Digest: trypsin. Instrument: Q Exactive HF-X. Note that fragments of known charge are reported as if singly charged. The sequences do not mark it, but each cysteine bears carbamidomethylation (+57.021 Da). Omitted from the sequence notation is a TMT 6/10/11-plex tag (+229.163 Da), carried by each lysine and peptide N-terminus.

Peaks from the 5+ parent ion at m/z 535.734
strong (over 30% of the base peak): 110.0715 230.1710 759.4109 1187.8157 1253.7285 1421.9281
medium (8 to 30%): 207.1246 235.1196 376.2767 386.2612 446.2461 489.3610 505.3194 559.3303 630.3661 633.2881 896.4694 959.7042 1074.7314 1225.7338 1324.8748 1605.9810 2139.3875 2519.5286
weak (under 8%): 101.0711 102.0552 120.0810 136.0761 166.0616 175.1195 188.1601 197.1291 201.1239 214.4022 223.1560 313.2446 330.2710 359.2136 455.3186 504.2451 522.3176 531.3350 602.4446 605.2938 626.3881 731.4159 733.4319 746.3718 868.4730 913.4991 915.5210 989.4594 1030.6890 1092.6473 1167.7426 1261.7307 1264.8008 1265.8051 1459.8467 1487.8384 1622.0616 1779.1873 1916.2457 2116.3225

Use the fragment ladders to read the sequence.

Given a precursor m/z of 535.734 and a charge of 5+, the neutral mass equals 2673.634 Da.

y series, read from the C-terminus, starting from water plus a proton (19.018):
y1 376.2767: +357.2589 = K(+229.16)
y2 489.3610: +113.0843 = L/I
y3 602.4446: +113.0836 = L/I
y4 959.7042: +357.2596 = K(+229.16)
y5 1074.7314: +115.0272 = D
y6 1187.8157: +113.0843 = L/I
y7 1324.8748: +137.0591 = H
y8 1421.9281: +97.0533 = P
y9 1779.1873: +357.2592 = K(+229.16)
y10 1916.2457: +137.0584 = H
y12 2116.3225: +200.0768 = perhaps A + E (order unknown)
MH+ - last y ion: 558.32 = unidentified residues

b ladder, starting at 1.007 for a proton, read from the N-terminus:
b1 359.2136: +358.2063 = E with the terminal +229.16
b2 446.2461: +87.0325 = S
b3 559.3303: +113.0842 = L/I
b4 630.3661: +71.0358 = A
b5 759.4109: +129.0448 = E
b6 896.4694: +137.0585 = H
b7 1253.7285: +357.2591 = K(+229.16)
b9 1487.8384: +234.1099 = perhaps A + Y, or F + S, or H + P (order unknown)

The matched sequence, ESIAEHKPHIDKLLK, has a theoretical mass of 2673.635 Da. The steps do not tell L from I, so the letters chosen there are not shown by the ladders.

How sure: almost certain
Annotation: 102.0552 (immonium E); 110.0715 (immonium H); 201.1239 (internal SI); 207.1246 (internal PH-CO); 230.1710 (cleaved tag); 235.1196 (internal PH); 359.2136 (b1); 376.2767 (y1); 446.2461 (b2); 455.3186 (internal KP); 489.3610 (y2); 531.3350 (a3); 559.3303 (b3); 602.4446 (y3); 630.3661 (b4); 731.4159 (a5); 759.4109 (b5); 868.4730 (a6); 896.4694 (b6); 959.7042 (y4); 1074.7314 (y5); 1187.8157 (y6); 1225.7338 (a7); 1253.7285 (b7); 1324.8748 (y7); 1421.9281 (y8); 1459.8467 (a9); 1487.8384 (b9); 1779.1873 (y9); 1916.2457 (y10); 2116.3225 (y12)